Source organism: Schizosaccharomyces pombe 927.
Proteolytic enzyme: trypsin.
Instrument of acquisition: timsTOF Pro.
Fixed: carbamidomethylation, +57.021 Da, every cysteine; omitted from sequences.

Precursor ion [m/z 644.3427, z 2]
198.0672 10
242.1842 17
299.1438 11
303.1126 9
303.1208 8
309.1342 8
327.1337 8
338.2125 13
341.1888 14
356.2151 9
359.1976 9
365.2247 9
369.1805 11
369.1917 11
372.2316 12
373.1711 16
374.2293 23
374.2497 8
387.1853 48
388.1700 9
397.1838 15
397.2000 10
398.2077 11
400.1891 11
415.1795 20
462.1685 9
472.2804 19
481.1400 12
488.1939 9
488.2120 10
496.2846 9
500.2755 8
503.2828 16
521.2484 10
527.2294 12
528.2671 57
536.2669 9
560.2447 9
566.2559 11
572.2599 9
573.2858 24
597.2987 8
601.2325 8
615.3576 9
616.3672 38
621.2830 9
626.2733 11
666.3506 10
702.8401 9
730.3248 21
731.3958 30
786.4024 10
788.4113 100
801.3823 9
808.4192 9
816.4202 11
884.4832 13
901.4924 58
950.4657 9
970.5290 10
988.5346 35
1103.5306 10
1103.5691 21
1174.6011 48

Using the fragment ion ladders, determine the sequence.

Precursor neutral mass is 1286.671 Da (m/z 644.3427, charge state 2+).

In the y series, reading runs from the C-terminus and begins at water plus a proton (19.018):
y 503.2828: +484.2650 = a gap, left open
y 616.3672: +113.0844 = L/I
y 731.3958: +115.0286 = D
y 788.4113: +57.0155 = G
y 901.4924: +113.0811 = L/I
y 988.5346: +87.0422 = S
y 1103.5691: +115.0345 = D
y 1174.6011: +71.0320 = A
From: last y ion; to: whole peptide (MH+); difference: 113.08 = L/I

b ladder, read from the N-terminal end, beginning with a proton (1.007):
b 387.1853: +386.1780 = a gap, left open
b 500.2755: +113.0902 = L/I

Combined: LADSLGDL[gap 484.2650]. These steps give only the mass of each gap. Any L could be I.

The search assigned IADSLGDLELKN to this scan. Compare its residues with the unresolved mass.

ELKN accounts for the 484.2650 gap (calc. 484.265).
Peptide mass: 1286.672 Da (calculated).

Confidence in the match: near certain
Annotated peaks:
ion	m/z
y4	503.2828
y5	616.3672
y6	731.3958
y7	788.4113
y8	901.4924
y9	988.5346
y10	1103.5691
y11	1174.6011
b4	387.1853
b5	500.2755
y8-17	884.4832
y9-18	970.5290
b4-18	369.1805
a5	472.2804
int DSLG	373.1711